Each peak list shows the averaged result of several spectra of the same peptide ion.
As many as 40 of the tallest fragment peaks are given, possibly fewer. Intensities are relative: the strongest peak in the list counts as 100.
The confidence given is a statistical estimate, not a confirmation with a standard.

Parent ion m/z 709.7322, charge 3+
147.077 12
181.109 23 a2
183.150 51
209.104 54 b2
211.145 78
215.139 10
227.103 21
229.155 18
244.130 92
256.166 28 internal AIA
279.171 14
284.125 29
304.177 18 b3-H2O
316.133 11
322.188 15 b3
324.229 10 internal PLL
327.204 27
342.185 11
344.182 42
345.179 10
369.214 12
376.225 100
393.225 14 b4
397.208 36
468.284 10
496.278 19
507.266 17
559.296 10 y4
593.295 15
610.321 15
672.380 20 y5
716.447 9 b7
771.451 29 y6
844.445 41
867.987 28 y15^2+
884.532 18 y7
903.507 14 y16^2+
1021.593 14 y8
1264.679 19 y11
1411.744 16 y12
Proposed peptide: HAIAPLLFGADHLVLQQQR
Confidence: 99%
Lower-ranked matches: none found
Modifications: none | Formula: C97H155N29O25 | Calculated mass: 2126.1749 Da | Order taken from the database: H1-A2, P5-L7, G9-D11, Q16-R19

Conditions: The analysed material came from Escherichia coli. The spectra were recorded with HCD fragmentation.